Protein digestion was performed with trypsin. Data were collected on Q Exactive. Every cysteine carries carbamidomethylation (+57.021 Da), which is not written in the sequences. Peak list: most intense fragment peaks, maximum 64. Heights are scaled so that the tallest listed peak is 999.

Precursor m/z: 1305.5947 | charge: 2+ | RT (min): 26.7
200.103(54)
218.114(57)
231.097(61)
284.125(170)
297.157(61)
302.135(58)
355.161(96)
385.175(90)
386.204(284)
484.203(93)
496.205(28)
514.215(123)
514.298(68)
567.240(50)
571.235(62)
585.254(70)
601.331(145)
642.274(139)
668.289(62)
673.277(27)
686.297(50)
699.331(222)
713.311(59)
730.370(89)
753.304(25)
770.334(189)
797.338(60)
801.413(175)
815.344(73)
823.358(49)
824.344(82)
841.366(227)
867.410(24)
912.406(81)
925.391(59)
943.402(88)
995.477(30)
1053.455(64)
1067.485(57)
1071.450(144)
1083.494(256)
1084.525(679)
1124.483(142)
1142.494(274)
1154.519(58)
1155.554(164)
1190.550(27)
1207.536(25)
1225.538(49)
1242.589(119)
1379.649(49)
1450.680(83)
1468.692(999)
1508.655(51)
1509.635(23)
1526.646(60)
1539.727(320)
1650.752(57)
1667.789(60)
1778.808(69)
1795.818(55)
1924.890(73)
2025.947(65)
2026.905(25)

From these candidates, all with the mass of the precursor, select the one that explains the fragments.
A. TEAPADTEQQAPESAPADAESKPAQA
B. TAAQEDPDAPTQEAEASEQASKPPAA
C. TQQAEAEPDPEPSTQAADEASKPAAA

Answer: A (TEAPADTEQQAPESAPADAESKPAQA). Ion types: b and y; matched: 24 for A, 2 for B and 2 for C.

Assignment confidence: 95%
Peak assignments: 1468.692: y15, 1084.525: y11, 1539.727: y16, 386.204: y4, 1142.494: b11, 801.413: y8, 284.125: b3-H2O, 1155.554: y12, 601.331: y6, 1071.450: b10, 1124.483: b11-H2O, 642.274: internal PADTEQ, 514.215: internal PADTE, 1242.589: y13, 355.161: internal APAD, 484.203: internal PADAE, 730.370: y7, 943.402: b9, 1450.680: y15-H2O, 815.344: b8, 1924.890: y19, 585.254: b6, 1778.808: y18-NH3, 514.298: y5, 2025.947: y20, 1053.455: b10-H2O, 668.289: b7-H2O, 571.235: internal PADAES, 231.097: b2, 297.157: internal QAP, 797.338: b8-H2O, 1667.789: y17, 1526.646: b15, 925.391: b9-H2O, 302.135: b3, 1650.752: y17-NH3, 1067.485: y11-NH3, 218.114: y2, 200.103: y2-H2O, 1508.655: b15-H2O, 686.297: b7, 567.240: b6-H2O, 1190.550: y24++, 1509.635: b15-NH3